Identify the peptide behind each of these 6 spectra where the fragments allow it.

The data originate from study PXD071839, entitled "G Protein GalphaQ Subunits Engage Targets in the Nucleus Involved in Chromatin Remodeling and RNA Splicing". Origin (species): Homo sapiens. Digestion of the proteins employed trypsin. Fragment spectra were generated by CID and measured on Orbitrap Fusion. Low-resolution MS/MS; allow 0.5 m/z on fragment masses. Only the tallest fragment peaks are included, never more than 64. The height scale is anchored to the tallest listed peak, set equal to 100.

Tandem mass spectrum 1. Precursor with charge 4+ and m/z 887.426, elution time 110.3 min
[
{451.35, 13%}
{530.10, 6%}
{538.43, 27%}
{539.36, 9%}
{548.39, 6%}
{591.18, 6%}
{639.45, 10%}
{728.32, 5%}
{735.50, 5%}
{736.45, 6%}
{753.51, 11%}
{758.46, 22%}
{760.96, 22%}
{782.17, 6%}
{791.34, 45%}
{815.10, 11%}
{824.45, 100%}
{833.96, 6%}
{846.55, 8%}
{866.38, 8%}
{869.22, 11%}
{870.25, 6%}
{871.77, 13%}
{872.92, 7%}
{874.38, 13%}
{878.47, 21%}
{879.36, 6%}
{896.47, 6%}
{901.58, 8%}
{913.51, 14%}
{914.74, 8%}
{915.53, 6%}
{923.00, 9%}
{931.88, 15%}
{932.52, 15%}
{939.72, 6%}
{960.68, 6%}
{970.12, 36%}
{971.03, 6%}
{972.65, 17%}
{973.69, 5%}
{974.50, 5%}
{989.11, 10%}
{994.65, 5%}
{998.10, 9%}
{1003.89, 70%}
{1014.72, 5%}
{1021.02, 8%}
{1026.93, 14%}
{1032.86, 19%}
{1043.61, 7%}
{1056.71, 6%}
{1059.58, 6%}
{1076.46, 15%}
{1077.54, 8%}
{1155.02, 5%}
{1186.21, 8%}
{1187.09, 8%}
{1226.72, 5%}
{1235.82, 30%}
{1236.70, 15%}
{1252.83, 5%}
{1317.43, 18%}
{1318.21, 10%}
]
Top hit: (tmtpro)-DLPIHAC(cam)SYC(cam)GIHDPAC(cam)VVYC(cam)NTSK(tmtpro) selected as M+1
Match probability: 99%
Monoisotopic mass: 3544.6857 Da; Share of listed intensity explained: 60%; Backbone bonds with an ion: 11 of 24; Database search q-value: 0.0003; Residues the ladder does not order: D1-I12, H13-D14, C17-V18
Peak identities:
y1 451.35
y2 538.43
y2 13C 539.36
y3 639.45
y4-18 735.50
y4-17 736.45
y4 753.51
b18(3+) 791.34
b19(3+) 824.45
b12(2+) 846.55
b20(3+) 878.47
y5-17 896.47
y5 913.51
b21(3+) 931.88
b22(3+) 970.12
b14(2+) 972.65
b23(3+) or y15-18(2+) 1003.89
b15(2+) 1021.02
b16(2+) 1056.71
y6-17 1059.58
y6 1076.46
y6 13C 1077.54
b18(2+) 1186.21
b19-18(2+) 1226.72
b19(2+) 1235.82
b20(2+) 1317.43

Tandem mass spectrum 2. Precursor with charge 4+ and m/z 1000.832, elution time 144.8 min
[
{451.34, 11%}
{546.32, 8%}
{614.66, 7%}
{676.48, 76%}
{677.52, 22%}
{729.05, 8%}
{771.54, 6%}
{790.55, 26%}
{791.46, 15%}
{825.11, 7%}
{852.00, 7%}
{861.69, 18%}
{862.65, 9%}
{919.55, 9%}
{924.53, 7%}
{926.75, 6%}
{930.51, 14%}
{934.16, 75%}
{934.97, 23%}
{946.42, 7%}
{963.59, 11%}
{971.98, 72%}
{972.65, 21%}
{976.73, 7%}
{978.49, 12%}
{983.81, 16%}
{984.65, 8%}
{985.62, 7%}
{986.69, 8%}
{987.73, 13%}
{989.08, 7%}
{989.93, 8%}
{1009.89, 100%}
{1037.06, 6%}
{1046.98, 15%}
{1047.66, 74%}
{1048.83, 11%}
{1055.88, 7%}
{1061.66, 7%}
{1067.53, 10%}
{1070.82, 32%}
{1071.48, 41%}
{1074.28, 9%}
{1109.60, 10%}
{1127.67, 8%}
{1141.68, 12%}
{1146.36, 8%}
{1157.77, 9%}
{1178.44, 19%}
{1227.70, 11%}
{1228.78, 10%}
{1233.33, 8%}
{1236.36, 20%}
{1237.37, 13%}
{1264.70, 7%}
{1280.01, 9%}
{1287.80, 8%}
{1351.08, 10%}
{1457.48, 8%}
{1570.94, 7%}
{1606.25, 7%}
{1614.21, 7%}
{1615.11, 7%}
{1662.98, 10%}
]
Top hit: (tmtpro)-LQPPSGTELPAFNPIVHPSAITQVLLLANPQK(tmtpro) selected as M+1
Match probability: 35%
Could also be: (tmtpro)-LQPPSGTELPAFNPIVHPSAITQ(deam)VLLLANPQK(tmtpro), probability 25%; (tmtpro)-LQPPSGTELPAFN(deam)PIVHPSAITQVLLLANPQK(tmtpro), probability 10%; (tmtpro)-LQPPSGTELPAFNPIVHPSAITQVLLLAN(deam)PQK(tmtpro), probability 10%
Peak identities (top candidate):
y1 451.34
b2 546.32
y3 676.48
y3 13C 677.52
y4 790.55
y4 13C 791.46
y5 861.69
y5 13C 862.65
b15(2+) 934.16
b16(2+) 983.81
b7 985.62
y17(2+) 1067.53
b9 1227.70
b9 13C 1228.78
b21(2+) 1236.36
b23(2+) 1351.08

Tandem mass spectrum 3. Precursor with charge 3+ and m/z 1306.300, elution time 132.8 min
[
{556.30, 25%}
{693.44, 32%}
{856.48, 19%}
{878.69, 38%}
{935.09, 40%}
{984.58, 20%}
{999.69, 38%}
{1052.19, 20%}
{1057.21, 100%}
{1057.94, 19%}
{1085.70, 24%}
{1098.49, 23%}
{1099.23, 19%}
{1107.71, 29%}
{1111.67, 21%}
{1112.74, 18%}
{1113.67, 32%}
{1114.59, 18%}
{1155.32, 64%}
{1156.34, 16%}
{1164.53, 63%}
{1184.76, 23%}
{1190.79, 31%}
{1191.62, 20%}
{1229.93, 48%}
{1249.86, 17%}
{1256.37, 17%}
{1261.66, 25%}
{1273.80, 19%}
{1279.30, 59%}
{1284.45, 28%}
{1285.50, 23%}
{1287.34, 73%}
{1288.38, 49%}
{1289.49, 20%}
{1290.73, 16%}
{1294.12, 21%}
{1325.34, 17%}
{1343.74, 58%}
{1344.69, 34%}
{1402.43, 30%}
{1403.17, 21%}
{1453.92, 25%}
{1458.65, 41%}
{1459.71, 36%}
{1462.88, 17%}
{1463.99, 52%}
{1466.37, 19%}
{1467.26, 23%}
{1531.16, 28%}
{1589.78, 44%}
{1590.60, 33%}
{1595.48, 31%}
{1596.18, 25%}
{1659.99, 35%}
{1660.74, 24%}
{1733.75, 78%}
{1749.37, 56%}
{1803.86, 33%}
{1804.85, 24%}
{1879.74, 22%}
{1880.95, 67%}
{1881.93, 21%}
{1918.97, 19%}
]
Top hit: (tmtpro)-DSGK(tmtpro)DQ(deam)EEEEIEDTLMDTEEQEEFK(tmtpro)
Match probability: 45%
Could also be: (tmtpro)-DSGK(tmtpro)DQEEEEIEDTLMDTEEQEEFK(tmtpro) selected as M+1, probability 45%
Deamidation and a 13C precursor both add about 1 Da.
Peak identities (top candidate):
b5(2+) 556.30
y4 856.48
y5 984.58
b13(2+) 1057.94
b14-18(2+) 1099.23
b5 1111.67
b5 13C 1112.74
y6 1113.67
y6 13C 1114.59
b15(2+) 1164.53
b16(2+) 1229.93
y8 1343.74
y8 13C 1344.69
y9 1458.65
y9 13C 1459.71
b20(2+) 1467.26
b21(2+) 1531.16
y10 1589.78
y10 13C 1590.60
b22(2+) 1596.18
b24(2+) 1733.75
y24(2+) 1749.37
y12 1803.86
y12 13C 1804.85
y13 1918.97

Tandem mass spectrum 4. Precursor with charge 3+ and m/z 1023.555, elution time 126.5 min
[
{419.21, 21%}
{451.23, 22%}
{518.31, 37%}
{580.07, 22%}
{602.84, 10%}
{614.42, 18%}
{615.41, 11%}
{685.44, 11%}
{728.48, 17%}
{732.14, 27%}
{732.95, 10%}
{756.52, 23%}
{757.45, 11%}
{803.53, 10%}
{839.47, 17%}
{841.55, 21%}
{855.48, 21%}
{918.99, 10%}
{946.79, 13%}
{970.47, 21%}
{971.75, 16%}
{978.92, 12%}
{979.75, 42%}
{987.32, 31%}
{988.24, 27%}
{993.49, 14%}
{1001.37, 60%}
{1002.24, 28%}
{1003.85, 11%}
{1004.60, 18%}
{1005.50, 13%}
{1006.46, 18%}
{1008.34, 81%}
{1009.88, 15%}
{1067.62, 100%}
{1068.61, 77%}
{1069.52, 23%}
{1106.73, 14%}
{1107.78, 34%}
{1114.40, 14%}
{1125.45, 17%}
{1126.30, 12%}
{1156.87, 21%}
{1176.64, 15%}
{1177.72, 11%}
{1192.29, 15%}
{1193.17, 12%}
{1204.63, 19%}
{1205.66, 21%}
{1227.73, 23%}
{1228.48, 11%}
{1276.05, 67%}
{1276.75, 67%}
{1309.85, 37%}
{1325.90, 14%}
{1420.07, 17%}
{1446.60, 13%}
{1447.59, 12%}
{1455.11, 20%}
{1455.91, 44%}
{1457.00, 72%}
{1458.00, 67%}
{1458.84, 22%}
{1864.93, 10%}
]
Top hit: (tmtpro)-NVPILYTASQAC(cam)LQ(deam)HPDVAAYK(tmtpro)
Match probability: 90%
Could also be: (tmtpro)-NVPILYTASQ(deam)AC(cam)LQHPDVAAYK(tmtpro), probability 5%
These differ only in where the modification sits.
Monoisotopic mass: 3067.6298 Da; Share of listed intensity explained: 50%; Backbone bonds with an ion: 17 of 21; Residues the ladder does not order: T7-A8, S9-Q10, C12-Q14
Peak identities (top candidate):
b1 419.21
y1 451.23
b2 518.31
y8(2+) or y13(3+) 602.84
y2 614.42
y3 685.44
b4 728.48
b11(2+) 732.14
y4 756.52
y4 13C 757.45
y12(2+) 839.47
b5 841.55
y5 855.48
y14(2+) 946.79
y6 970.47
b15(2+) 1001.37
b6 1004.60
b6 13C 1005.50
y7 1067.62
y7 13C 1068.61
b17(2+) 1107.78
y17(2+) 1114.40
b8 1176.64
b8 13C 1177.72
y8 1204.63
y19(2+) 1227.73
b20(2+) 1228.48
y20(2+) 1276.05
b21(2+) 1309.85
y21(2+) 1325.90
b14 1864.93

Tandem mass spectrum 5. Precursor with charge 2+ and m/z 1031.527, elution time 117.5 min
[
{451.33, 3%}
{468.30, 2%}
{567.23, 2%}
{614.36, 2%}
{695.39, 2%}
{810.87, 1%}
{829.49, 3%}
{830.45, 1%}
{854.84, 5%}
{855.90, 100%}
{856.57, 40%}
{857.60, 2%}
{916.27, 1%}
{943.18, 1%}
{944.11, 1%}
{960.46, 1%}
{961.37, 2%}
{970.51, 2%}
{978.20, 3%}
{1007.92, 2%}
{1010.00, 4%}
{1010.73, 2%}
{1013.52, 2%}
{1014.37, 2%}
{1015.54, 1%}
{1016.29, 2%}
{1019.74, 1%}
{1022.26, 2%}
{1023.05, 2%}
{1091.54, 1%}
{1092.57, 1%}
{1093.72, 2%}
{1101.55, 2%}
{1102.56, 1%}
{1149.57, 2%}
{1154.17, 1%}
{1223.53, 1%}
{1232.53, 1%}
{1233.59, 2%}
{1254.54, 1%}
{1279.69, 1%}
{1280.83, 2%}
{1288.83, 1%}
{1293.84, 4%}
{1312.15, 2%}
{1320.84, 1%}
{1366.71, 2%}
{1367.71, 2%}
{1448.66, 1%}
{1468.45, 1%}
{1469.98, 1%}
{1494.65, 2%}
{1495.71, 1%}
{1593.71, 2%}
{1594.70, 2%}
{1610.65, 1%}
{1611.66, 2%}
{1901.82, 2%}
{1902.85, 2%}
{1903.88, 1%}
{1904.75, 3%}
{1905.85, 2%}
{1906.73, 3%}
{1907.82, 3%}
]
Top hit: (tmtpro)-YVQSGMMMSQ(deam)YK(tmtpro)
Match probability: 80%
Could also be: (tmtpro)-YVQSGMMMSQYK(tmtpro) selected as M+1, probability 10%
Deamidation and a 13C precursor both add about 1 Da.
Peak identities (top candidate):
y1 451.33
b1 468.30
b3 695.39

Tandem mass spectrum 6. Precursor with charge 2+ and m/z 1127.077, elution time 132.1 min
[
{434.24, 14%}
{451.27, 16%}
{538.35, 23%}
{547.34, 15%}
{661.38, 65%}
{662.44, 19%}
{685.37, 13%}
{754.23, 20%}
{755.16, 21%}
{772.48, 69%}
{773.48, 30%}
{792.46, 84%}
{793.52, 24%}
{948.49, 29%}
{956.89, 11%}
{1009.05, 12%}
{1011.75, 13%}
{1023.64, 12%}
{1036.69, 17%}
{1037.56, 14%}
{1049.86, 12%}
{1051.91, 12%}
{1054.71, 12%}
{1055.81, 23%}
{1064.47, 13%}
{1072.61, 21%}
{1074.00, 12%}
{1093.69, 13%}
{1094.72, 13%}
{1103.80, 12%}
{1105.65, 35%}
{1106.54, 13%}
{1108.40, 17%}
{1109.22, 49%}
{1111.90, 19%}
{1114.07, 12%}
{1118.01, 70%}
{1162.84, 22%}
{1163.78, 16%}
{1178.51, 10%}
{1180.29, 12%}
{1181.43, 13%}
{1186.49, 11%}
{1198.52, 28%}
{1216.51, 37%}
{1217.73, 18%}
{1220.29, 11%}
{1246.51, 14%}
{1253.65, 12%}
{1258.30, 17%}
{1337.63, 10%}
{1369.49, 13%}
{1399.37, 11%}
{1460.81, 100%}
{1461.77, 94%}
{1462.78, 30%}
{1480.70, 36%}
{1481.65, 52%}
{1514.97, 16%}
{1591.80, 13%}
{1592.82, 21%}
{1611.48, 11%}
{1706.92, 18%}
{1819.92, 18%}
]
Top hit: (tmtpro)-ELNMPFSGGQDSFSK(tmtpro) selected as M+1
Match probability: 75%
Could also be: (tmtpro)-ELN(deam)MPFSGGQDSFSK(tmtpro), probability 10%
Deamidation and a 13C precursor both add about 1 Da.
Peak identities (top candidate):
b1 434.24
y1 451.27
y2 538.35
b2 547.34
b3 661.38
b3 13C 662.44
y3 685.37
y4 772.48
y4 13C 773.48
b4 792.46
b4 13C 793.52
b6 1036.69
b6 13C 1037.56
y7 1072.61
b7-18 1105.65
prec-18(2+) 1118.01
y9 1216.51
y11 1460.81
y11 13C 1461.77
b11 1480.70
y12 1591.80